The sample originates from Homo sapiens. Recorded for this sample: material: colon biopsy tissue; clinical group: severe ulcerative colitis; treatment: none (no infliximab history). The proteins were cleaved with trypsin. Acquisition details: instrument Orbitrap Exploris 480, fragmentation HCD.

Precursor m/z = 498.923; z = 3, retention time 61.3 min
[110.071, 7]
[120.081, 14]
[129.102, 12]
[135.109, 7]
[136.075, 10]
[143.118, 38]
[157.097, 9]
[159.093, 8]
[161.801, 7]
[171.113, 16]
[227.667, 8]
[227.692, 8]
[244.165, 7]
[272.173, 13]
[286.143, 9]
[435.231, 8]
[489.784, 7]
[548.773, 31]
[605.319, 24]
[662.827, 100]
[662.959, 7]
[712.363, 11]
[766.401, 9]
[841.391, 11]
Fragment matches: 435.231 y3 +PYR | 548.773 y10++ | 605.319 y11++ +I | 662.827 y12++ +D | 712.363 y13++ +V | 171.113 b2 +AV | 286.143 b3 +D | 143.118 a2 | 136.075 imm Y
Rank 1: AVDIPGLEAATPYR, carrying a sodium ion in place of a proton (+21.982 Da) at an undetermined site, 40%
Neutral mass: 1493.747 Da